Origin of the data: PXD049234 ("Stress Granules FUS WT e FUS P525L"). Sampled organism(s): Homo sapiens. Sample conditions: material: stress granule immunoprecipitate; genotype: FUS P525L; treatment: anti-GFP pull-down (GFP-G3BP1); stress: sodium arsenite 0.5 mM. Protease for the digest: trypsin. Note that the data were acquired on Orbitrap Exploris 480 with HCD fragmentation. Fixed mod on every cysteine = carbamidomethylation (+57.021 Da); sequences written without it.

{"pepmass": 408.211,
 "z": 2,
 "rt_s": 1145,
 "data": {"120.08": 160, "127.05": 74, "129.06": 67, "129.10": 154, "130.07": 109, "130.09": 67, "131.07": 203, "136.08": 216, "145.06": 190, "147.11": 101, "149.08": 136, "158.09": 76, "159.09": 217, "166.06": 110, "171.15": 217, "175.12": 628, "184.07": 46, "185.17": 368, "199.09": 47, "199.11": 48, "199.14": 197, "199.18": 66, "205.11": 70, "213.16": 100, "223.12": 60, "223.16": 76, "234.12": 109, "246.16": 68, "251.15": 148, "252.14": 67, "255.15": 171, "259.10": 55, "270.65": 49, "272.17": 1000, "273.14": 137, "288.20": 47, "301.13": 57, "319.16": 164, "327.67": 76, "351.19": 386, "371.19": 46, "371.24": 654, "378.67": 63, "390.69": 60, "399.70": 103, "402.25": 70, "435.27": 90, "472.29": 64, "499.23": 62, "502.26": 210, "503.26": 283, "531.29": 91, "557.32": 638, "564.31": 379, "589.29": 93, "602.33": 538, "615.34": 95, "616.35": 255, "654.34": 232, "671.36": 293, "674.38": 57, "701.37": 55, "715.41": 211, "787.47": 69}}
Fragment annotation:
175.12 y1 +R
272.17 y2 +P
371.24 y3 +V
557.32 y4 +W
671.36 y5 +N
145.06 b2 +GS
259.10 b3 +N
158.09 y1-NH3
255.15 y2-NH3
270.65 y4-NH3(2+)
654.34 y5-NH3
327.67 y5-NH3(2+)
371.19 y6-NH3(2+)
127.05 b2-H2O
399.70 p-NH3(2+)
273.14 int NW-CO
301.13 int NW
159.09 immonium W
Call: GSNWVPR
Certainty: almost certain
Molecular formula: C36H54N12O10; Calculated monoisotopic mass: 814.4086 Da; Cleavages seen: 5 of 6; Protein match: Eukaryotic translation initiation factor 4 gamma 1 (EIF4G1, Q04637); Position in protein: 987-993